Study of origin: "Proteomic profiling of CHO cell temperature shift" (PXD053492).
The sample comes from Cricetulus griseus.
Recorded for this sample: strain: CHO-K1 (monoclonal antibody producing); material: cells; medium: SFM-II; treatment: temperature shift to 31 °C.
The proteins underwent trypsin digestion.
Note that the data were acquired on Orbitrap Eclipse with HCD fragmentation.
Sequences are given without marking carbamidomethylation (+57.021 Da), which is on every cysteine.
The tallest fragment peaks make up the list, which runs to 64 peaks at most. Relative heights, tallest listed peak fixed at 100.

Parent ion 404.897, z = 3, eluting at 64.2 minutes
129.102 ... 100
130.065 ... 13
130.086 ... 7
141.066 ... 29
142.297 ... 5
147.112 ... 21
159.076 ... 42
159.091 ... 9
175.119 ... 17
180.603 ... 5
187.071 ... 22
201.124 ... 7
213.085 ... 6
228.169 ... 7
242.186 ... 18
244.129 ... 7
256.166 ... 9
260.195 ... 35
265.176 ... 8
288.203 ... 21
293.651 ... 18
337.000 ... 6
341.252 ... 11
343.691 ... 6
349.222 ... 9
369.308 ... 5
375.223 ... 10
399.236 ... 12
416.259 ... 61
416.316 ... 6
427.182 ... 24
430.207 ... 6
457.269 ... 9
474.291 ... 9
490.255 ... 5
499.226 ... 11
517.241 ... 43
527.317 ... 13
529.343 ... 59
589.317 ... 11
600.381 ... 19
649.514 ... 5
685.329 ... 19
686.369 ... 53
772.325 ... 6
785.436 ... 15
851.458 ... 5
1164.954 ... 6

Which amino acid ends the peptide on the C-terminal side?
K = lysine.

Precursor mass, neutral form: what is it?
1211.669 Da, found by subtracting 1.00728 from the m/z and multiplying the difference by 3.

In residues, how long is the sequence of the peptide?
Number of residues: 11.

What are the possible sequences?
GEIKVPDVDIK, confident

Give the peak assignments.
147.112 is y1 | 260.195 is y2 | 375.223 is y3 | 474.291 is y4 | 589.317 is y5 | 686.369 is y6 | 343.691 is y6++ | 785.436 is y7 | 457.269 is y8++ | 187.071 is b2 | 527.317 is b5 | 129.102 is y1-H2O | 130.086 is y1-NH3 | 242.186 is y2-H2O | 159.076 is a2 | 341.252 is IKV internal | 427.182 is PDVD internal

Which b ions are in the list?
b2 and b5.